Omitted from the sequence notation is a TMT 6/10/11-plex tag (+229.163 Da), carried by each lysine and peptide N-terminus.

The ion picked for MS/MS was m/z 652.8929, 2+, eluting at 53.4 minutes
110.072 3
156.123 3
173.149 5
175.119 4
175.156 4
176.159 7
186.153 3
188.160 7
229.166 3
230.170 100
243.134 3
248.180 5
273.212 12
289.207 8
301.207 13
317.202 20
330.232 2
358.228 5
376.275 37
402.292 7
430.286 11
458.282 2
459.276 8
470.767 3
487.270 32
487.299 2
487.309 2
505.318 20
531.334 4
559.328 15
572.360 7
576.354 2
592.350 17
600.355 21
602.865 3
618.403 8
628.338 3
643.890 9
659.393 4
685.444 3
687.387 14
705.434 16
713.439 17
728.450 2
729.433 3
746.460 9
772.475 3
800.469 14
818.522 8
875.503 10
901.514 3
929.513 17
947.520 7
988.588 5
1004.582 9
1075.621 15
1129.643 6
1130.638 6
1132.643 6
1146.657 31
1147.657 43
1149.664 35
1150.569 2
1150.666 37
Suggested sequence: AGEILSEK (more likely than not, 70%); or AGELISEK (less likely, 30%)
Precursor neutral mass: 1303.771 Da
Fragment assignments under the best match:
ion	m/z
y1 +K	376.275
y2 +E	505.318
y3 +S	592.350
y4 +L	705.434
y5 +I	818.522
y7 +GE	1004.582
b1 +A	301.207
b2 +G	358.228
b3 +E	487.270
b4 +I	600.355
b5 +L	713.439
b6 +S	800.469
b7 +E	929.513
y2-H2O	487.309
a1	273.212
a2	330.232
a3	459.276
a4	572.360
a5	685.444
a6	772.475
a7	901.514
precursor-H2O++	643.890
tag ion	230.170

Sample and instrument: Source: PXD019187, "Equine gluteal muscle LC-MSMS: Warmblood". Organism(s): Equus caballus. Proteins were cut into peptides with trypsin. Measured on Q Exactive HF.